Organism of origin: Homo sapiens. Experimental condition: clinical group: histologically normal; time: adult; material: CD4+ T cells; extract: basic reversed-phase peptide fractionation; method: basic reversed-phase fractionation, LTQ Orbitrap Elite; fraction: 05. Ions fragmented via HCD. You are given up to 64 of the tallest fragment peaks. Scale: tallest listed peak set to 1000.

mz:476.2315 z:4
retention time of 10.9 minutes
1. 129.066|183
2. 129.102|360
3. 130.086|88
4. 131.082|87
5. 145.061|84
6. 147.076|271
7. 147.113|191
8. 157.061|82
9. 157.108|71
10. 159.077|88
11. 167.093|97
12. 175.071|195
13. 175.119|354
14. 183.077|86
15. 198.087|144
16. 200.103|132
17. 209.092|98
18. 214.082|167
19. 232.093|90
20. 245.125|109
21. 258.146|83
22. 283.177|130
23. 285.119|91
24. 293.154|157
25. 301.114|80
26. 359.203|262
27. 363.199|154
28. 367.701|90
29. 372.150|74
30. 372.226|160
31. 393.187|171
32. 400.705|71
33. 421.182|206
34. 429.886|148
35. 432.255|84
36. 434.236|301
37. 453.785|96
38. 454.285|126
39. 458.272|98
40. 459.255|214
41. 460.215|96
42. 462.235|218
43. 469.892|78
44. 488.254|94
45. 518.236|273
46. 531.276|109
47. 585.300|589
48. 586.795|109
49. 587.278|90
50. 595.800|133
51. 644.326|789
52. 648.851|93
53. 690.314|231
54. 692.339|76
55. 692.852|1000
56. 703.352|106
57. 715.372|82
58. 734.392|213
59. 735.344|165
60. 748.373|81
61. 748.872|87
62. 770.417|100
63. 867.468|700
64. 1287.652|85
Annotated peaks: {"y13^2": 692.852, "y12^2": 644.326, "y8": 867.468, "y5": 585.300, "y1": 175.119, "y8^2": 434.236, "PPEGH internal": 518.236, "a2": 147.076, "y3": 359.203, "y13^3": 462.235, "PEGH internal": 421.182, "b2": 175.071, "b3-H2O": 214.082, "y5^2": 293.154, "y12^3": 429.886, "y11^2": 595.800, "AQ internal": 200.103, "PGK internal": 283.177, "y11-H2O^2": 586.795, "y10^2": 531.276, "y2-NH3": 245.125, "y7": 770.417, "b3": 232.093, "SA internal": 159.077, "SA-CO internal": 131.082, "y14-NH3^2+i": 748.872, "y12": 1287.652, "SG internal": 145.061, "b2-H2O": 157.061, "y14-NH3^2": 748.373, "b4-H2O": 301.114, "b5-H2O": 372.150, "y1-H2O": 157.108}
Putative peptide: SSGSAQPPEGHPGKPEPSR
Estimated probability: 99%
Modified residues: none; Elemental formula: C79H124N26O29; Theoretical neutral mass: 1900.9028 Da; Matched intensity: 65%; Protein match: Calcineurin-binding protein cabin-1 (CABIN1, Q9Y6J0); Position in protein: 2105-2123; Protein's organism: Homo sapiens; Residues whose order the peaks leave open: S4-Q6, G10-H11, G13-K14, P15-E16, P17-S18